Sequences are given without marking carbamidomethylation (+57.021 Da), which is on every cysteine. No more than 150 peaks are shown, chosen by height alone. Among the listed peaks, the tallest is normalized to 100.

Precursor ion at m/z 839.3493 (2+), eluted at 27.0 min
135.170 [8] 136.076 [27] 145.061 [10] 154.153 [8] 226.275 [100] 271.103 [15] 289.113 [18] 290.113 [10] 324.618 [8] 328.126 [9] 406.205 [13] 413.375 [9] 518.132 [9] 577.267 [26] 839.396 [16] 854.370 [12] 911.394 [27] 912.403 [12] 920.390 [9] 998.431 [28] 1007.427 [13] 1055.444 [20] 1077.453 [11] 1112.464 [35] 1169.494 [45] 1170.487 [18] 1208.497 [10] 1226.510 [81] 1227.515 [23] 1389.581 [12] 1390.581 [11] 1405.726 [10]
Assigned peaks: 406.205: y4; 577.267: y7 +GGG; 854.370: y10 +GGY; 911.394: y11 +G; 998.431: y12 +S; 1055.444: y13 +G; 1112.464: y14 +G; 1169.494: y15 +G; 1226.510: y16 +G; 1389.581: y17 +Y; 145.061: b2 +SG; 289.113: b4 +GS; 1208.497: y16-H2O; 271.103: b4-H2O; 136.076: Imm-Y; 912.403: y11 isotope; 1227.515: y16 isotope; 1390.581: y17 isotope
ID: SGGSYGGGGSGGGYGGGSGSR, firm
PTMs: none; Elemental formula: C65H96N24O29; Calculated monoisotopic mass: 1676.6775 Da; Share of listed intensity explained: 64%; Backbone bonds with an ion: 11 of 20; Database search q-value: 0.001; Organism: Homo sapiens; Measured neutral mass: 1676.684 Da; Peptide ends: one end was not made by the enzyme; Order taken from the database: S1-G2, G3-S4, G12-Y14, S18-R21

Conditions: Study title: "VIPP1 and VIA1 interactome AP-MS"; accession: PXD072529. The study covers Synechocystis sp. PCC 6803 and Chlamydomonas reinhardtii. Experimental condition: extract: co-immunoprecipitation eluate, in-gel trypsin digest. Protein digestion was performed with trypsin. The fragments were produced by HCD.